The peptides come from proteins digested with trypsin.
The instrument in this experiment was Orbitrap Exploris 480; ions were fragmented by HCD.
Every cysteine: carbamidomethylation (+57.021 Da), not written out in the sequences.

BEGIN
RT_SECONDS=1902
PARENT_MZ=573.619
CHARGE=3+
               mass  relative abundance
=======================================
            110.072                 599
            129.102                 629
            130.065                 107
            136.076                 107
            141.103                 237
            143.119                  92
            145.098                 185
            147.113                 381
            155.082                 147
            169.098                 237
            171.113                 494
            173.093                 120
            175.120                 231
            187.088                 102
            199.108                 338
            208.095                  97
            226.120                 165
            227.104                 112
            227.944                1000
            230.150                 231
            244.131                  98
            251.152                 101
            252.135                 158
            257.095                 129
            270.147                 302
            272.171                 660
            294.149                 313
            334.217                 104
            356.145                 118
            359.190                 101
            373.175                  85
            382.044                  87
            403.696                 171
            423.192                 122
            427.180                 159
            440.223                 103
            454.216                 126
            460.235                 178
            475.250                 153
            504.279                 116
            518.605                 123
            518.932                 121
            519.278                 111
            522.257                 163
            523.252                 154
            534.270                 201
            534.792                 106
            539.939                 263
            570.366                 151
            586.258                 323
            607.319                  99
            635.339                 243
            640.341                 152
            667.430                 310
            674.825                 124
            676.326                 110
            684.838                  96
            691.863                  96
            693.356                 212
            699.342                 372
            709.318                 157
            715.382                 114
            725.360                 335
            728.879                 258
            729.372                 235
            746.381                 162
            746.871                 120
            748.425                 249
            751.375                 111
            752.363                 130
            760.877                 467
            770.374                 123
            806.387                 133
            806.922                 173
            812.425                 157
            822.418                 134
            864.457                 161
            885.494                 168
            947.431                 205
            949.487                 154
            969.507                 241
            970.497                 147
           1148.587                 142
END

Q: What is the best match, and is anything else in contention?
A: TPATAEAQHIIYEM[+15.9949]K
P(correct): 0.99

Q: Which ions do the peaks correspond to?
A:
* 147.113 = y1
* 294.149 = y2
* 423.192 = y3
* 586.258 = y4
* 699.342 = y5
* 812.425 = y6
* 949.487 = y7
* 475.250 = y7^2
* 1148.587 = y9
* 725.360 = y12^2
* 760.877 = y13^2
* 539.939 = y14^3
* 199.108 = b2
* 270.147 = b3
* 770.374 = b8
* 454.216 = b9^2
* 129.102 = y1-H2O
* 230.150 = y2-CH4SO
* 522.257 = y4-CH4SO
* 635.339 = y5-CH4SO
* 748.425 = y6-CH4SO
* 693.356 = y12-CH4SO^2
* 728.879 = y13-CH4SO^2
* 252.135 = b3-H2O
* 752.363 = b8-H2O
* 171.113 = a2
* 226.120 = internal ATA-H2O
* 244.131 = internal ATA
* 373.175 = internal ATAE
* 110.072 = H immonium
* 136.076 = Y immonium